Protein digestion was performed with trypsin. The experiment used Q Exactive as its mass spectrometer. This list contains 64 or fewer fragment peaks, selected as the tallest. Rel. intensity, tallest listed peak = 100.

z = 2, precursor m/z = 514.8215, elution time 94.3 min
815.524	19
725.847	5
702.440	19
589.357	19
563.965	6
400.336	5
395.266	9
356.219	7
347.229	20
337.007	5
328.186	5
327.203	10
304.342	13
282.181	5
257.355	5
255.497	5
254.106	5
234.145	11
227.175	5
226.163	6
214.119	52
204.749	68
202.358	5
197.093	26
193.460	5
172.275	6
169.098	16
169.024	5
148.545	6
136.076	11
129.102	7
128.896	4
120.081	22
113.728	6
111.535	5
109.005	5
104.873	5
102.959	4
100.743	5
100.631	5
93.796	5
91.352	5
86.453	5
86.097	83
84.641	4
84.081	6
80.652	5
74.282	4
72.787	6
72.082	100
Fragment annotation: y2 +SK = 234.145, y3 +L = 347.229, y5 +EL = 589.357, y6 +L = 702.440, y7 +L = 815.524, b2 +VN = 214.119, b3 +L = 327.203, y1-H2O = 129.102, b2-NH3 = 197.093, internal-LL = 227.175, internal-LLE = 356.219, V immonium = 72.082, K-NH3 immonium = 84.081, L/I immonium = 86.097
Peptide call: VNLLELLSK
How sure: high, 99%
Calculated monoisotopic mass: 1027.6277 Da; Error: +0.7 ppm; Explained intensity: 57%; Backbone bonds with an ion: 5 of 8; Cleavage: one end was not made by the enzyme